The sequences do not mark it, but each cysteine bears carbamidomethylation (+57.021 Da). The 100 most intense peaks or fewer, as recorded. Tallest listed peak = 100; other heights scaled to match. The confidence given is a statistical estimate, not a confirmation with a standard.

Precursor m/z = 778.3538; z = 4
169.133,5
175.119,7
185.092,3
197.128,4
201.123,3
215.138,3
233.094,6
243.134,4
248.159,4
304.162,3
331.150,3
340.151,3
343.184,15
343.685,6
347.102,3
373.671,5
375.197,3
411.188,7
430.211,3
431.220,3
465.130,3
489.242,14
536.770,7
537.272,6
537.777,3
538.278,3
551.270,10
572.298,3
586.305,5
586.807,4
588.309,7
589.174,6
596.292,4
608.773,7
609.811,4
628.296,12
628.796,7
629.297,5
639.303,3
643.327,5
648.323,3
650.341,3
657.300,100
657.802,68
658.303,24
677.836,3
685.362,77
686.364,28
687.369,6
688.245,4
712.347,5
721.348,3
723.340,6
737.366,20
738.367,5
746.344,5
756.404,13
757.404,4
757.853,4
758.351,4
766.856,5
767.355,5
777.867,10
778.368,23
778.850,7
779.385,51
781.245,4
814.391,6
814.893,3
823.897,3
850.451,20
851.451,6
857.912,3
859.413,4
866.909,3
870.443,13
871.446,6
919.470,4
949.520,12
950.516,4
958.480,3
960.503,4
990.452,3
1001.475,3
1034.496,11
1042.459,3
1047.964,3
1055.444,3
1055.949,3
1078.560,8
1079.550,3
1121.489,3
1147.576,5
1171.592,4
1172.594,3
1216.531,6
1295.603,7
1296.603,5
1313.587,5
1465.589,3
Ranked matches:
  NPHPHYIVGGVNCSISM(ox)DDMNAPVNAER [95%]
PTMs: oxidation on M17
Formula: C129H200N40O44S3
Calculated mass: 3109.3804 Da
Precursor error: +1.8 ppm
Cleavages seen: 19 of 27
Protein match: Hydrogenase large subunit (mbhL1, O66895)
Residues: 235-262
Organism: Aquifex aeolicus
Neutral mass: 3109.386 Da
What each peak is: 685.362 (y(6)) | 686.364 (y(6) 13C) | 343.184 (y(6)^2) | 489.242 (y(4)) | 870.443 (y(8)) | 756.404 (y(7)) | 175.119 (y(1)) | 536.770 (b(10)^2) | 588.309 (y(5)) | 723.340 (b(13)^2) | 814.391 (b(15)-18^2) | 343.685 (y(6)^2 13C) | 537.272 (b(10)^2 13C) | 687.369 (y(6) 13C2) | 871.446 (y(8) 13C) | 767.355 (b(14)^2 13C) | 746.344 (b(6)) | 766.856 (b(14)^2) | 586.305 (b(11)^2) | 373.671 (b(6)^2) | 643.327 (b(12)^2) | 758.351 (b(14)-17^2) | 1171.592 (b(11)) | 757.404 (y(7) 13C) | 859.413 (b(7)) | 757.853 (b(14)-18^2) | 586.807 (b(11)^2 13C) | 375.197 (y(3)) | 958.480 (b(8)) | 304.162 (y(2)) | 430.211 (b(7)^2) | 1055.444 (b(19)^2) | 538.278 (b(10)^2 13C3) | 857.912 (b(16)-18^2) | 465.130 (SM(ox)DD internal) | 814.893 (b(15)-18^2 13C) | 537.777 (b(10)^2 13C2) | 1172.594 (b(11) 13C) | 1001.475 (y(9)) | 1055.949 (b(19)^2 13C) | 1465.589 (y(13)) | 866.909 (b(16)^2) | 331.150 (b(3)-18)

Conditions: The sample was prepared from Aquifex aeolicus. Recorded for this sample: strain: VF5; material: cells; medium: SME mineral medium with thiosulfate under H2/CO2; time: late exponential phase; extract: total protein extract (5% SDS), S-Trap digestion. Protease for the digest: trypsin. Spectra were acquired by HCD fragmentation; the instrument was Q Exactive.